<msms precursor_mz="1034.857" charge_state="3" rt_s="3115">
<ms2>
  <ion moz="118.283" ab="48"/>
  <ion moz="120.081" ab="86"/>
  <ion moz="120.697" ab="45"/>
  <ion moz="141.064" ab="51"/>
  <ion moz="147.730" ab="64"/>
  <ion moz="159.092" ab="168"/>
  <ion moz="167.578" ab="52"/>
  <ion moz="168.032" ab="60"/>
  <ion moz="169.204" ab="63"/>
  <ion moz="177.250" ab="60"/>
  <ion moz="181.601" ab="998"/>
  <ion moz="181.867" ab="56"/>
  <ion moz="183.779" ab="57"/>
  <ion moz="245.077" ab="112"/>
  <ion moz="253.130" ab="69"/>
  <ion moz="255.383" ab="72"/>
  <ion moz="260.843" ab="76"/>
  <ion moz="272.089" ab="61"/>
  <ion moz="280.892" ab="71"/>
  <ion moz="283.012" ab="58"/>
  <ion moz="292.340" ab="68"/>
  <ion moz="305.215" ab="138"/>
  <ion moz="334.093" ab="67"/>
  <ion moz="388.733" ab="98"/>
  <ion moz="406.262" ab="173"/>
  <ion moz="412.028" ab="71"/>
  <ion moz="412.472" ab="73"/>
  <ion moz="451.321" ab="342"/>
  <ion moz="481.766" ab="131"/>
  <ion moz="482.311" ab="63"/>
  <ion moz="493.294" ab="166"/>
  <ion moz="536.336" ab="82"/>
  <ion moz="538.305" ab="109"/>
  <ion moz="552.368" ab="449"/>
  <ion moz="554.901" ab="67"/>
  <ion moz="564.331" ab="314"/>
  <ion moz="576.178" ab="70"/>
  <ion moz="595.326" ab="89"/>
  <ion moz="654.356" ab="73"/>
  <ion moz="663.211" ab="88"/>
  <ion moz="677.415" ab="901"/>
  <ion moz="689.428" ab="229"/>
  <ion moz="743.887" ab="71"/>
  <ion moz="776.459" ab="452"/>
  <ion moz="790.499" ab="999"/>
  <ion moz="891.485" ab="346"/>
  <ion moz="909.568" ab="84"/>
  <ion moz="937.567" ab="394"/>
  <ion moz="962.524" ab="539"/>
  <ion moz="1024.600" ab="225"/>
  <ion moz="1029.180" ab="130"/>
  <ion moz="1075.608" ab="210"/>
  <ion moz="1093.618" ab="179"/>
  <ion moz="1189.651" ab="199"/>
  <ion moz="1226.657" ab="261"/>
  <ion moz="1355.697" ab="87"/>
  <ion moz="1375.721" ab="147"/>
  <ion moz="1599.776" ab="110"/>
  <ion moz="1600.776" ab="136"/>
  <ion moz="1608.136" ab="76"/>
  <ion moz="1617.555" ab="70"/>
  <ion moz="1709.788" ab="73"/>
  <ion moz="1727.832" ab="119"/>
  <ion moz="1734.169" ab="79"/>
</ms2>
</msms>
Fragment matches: 790.499 [b5], 677.415 [b4], 962.524 [y6], 776.459 [y4], 552.368 [y2], 937.567 [b6], 891.485 [y5], 451.321 [y1], 564.331 [b3], 1226.657 [b9], 689.428 [y3], 1024.600 [b7], 1075.608 [y7], 1189.651 [y8], 1093.618 [b8-H2O], 406.262 [b1], 159.092 [immonium W], 493.294 [b2], 1375.721 [y9], 305.215 [intact tag], 1600.776 [b12 M+1], 481.766 [y6 2+], 1029.180 [precursor-NH3 3+], 1727.832 [b13], 245.077 [internal-DE], 1599.776 [b12], 538.305 [y7 2+], 388.733 [y4 2+], 595.326 [y8 2+], 1355.697 [b10], 120.081 [immonium F], 909.568 [a6], 536.336 [a3], 743.887 [y10-NH3 2+]
Proposed sequence: [TMTpro]-TSALLFSSDEEDQWNIADSHTK[TMTpro]
Est. probability: 99%
Modifications: a TMTpro tag on the N-terminus and a TMTpro tag on K22; Chemical formula: C123[13C]14H210N30[15N]4O47; Theoretical neutral mass: 3101.5439 Da; Matched intensity: 74%; Backbone bonds with an ion: 19 of 21; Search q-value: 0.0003; Protein's organism: Mus musculus; Neutral mass: 3101.549 Da; Residues whose order the peaks leave open: S8-D9, E11-D12

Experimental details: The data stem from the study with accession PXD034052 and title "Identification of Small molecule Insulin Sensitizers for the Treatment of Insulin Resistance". Species of origin: Mus musculus. Reduction, alkylation, SP3 cleanup, trypsin/Lys-C digestion, TMTpro-16plex labelling, pooling, basic pH reverse-phase fractionation (24 fractions, 12 analysed), stage-tip desalting, LC-MS/MS on Orbitrap Eclipse. Sample conditions: multiplex: pooled TMTpro-16plex channels of mixed experimental conditions. Proteins were proteolysed with trypsin. Spectra were acquired by HCD fragmentation; the instrument was Orbitrap Eclipse.